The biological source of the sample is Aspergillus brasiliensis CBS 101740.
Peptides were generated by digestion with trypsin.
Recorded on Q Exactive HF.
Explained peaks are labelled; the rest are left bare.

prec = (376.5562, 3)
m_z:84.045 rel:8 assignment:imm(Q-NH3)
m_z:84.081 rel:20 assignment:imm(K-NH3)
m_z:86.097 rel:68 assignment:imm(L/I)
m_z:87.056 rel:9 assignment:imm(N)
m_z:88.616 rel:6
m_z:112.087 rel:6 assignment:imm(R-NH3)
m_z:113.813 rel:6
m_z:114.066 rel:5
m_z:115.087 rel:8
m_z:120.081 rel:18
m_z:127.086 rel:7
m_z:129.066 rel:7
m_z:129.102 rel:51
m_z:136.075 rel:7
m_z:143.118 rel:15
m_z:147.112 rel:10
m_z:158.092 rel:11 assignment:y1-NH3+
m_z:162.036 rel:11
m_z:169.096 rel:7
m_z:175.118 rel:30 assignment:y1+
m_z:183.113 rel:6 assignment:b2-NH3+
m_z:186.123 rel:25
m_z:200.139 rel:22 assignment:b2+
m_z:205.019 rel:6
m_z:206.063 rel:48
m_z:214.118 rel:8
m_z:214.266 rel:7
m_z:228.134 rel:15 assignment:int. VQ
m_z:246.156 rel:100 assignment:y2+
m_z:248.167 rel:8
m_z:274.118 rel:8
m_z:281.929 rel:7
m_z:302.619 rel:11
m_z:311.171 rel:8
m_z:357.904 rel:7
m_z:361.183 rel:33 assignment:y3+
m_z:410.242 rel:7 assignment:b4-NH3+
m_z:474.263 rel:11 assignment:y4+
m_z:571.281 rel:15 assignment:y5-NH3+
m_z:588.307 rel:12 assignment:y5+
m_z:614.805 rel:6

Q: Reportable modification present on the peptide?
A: No modification to report.

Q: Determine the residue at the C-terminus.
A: R = arginine.

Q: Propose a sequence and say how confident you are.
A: AKVQLNLDAR (almost certain, 99%)

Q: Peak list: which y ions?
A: y1, y2, y3, y4 and y5.